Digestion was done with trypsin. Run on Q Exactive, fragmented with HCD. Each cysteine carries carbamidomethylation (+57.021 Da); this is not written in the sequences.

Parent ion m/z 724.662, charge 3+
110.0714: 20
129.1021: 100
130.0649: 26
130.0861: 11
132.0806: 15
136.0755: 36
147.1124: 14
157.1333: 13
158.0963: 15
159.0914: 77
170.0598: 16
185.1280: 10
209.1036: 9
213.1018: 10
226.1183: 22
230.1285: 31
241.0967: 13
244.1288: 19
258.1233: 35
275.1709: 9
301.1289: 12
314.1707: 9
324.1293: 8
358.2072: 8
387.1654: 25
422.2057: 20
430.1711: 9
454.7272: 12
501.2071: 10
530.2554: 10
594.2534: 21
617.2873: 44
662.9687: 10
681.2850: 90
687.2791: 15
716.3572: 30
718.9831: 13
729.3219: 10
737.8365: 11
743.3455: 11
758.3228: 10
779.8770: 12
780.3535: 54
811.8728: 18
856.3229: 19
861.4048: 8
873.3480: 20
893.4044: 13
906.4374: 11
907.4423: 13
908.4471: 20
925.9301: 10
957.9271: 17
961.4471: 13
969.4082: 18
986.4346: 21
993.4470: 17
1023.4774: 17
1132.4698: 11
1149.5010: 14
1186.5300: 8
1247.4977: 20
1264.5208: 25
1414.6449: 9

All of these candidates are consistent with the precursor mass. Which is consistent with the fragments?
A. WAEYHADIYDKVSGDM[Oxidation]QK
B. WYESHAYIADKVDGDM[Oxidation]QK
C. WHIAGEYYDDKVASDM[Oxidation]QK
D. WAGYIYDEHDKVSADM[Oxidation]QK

WAEYHADIYDKVSGDM[Oxidation]QK, labeled A. Matched b and y ion counts: 23 for A, 5 for B, 4 for C and 6 for D.

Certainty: 0.99
What each peak is: 110.07 Imm-H; 129.10 y1-H2O+; 130.09 y1-NH3+; 136.08 Imm-Y; 147.11 y1+; 159.09 Imm-W; 209.10 internal HA; 230.13 a2+; 244.13 internal DK; 258.12 b2+; 275.17 y2+; 301.13 internal YH; 324.13 internal HAD; 358.21 y3-CH4SO+; 387.17 b3+; 422.21 y3+; 430.17 internal EYH; 454.73 y8++; 501.21 internal AEYH; 530.26 y5-CH4SO+; 594.25 y5+; 617.29 y6-CH4SO+; 681.29 y6+; 716.36 y7-CH4SO+; 718.98 p-NH3+++; 737.84 b12-NH3++; 743.35 y13++; 758.32 b6+; 779.88 y14-CH4SO++; 780.35 y7+; 811.87 y14++; 861.40 y15-CH4SO++; 873.35 b7+; 893.40 y15++; 908.45 y8+; 925.93 y16-CH4SO++; 957.93 y16++; 961.45 y17-CH4SO++; 986.43 b8+; 993.45 y17++; 1023.48 y9+; 1149.50 b9+; 1186.53 y10+; 1264.52 b10+; 1414.64 y12+